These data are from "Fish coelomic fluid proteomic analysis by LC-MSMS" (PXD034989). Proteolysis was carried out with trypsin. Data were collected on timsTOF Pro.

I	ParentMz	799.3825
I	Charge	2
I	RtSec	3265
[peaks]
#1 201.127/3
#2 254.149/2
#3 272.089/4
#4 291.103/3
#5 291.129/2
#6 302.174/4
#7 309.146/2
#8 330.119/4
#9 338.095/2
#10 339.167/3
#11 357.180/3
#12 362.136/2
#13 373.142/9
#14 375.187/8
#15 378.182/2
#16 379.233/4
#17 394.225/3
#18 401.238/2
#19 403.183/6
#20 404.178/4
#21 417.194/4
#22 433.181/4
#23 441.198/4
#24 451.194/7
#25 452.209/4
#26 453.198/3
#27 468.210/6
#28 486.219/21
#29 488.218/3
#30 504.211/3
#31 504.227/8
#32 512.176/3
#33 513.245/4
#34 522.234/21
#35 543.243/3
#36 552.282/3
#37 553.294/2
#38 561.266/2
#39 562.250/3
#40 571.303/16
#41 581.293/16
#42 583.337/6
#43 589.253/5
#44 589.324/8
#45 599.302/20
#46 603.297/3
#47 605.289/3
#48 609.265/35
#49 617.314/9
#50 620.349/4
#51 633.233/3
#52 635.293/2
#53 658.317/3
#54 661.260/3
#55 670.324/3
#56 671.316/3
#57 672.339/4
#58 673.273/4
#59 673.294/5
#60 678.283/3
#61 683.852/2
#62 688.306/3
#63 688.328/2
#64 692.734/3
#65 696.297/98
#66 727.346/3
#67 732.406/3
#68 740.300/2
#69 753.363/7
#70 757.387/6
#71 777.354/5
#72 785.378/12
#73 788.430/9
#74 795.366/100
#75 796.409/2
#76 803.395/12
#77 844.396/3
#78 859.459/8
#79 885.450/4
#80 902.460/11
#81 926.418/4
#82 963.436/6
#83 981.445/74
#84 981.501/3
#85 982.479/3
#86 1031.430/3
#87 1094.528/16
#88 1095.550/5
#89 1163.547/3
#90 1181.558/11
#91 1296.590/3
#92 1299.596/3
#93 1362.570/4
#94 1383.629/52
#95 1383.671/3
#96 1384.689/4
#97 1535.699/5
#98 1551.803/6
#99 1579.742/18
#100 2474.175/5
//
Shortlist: {"TLSDSLWVSSAGSC(+57.02)K": 0.50, "TISDSLWVSSAGSC(+57.02)K": 0.50}
Observed mass: 1596.750 Da
Peak annotations, assuming the first: 302.174 -> b3, 403.183 -> internal LSDS, 417.194 -> b4, 433.181 -> y4-H2O, 451.194 -> y4, 486.219 -> b5-H2O, 504.227 -> b5, 522.234 -> y5, 599.302 -> b6-H2O, 609.265 -> y6, 617.314 -> b6, 678.283 -> y7-H2O, 696.297 -> y7, 777.354 -> y8-H2O, 785.378 -> b7-H2O, 795.366 -> y8, 803.395 -> b7, 902.460 -> b8, 963.436 -> y9-H2O, 981.445 -> y9, 1094.528 -> y10, 1163.547 -> y11-H2O, 1181.558 -> y11, 1296.590 -> y12, 1383.629 -> y13